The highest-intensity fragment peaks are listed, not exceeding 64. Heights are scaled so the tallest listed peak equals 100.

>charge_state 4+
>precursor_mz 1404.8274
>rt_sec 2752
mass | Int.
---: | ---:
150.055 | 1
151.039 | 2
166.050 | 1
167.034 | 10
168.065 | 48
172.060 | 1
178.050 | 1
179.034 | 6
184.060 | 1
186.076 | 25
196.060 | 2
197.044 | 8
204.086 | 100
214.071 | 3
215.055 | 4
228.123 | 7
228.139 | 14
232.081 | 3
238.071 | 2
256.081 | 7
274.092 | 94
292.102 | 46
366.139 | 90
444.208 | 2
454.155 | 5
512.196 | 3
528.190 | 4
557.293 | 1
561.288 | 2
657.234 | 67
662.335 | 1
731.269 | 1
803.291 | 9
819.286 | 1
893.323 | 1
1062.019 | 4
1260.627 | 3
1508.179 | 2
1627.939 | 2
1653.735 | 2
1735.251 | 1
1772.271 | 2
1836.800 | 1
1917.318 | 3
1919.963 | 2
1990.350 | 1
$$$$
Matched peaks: -
Peptide matches: no confident match

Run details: The sample: material: serum. The proteins underwent trypsin digestion. The fragmentation method was HCD.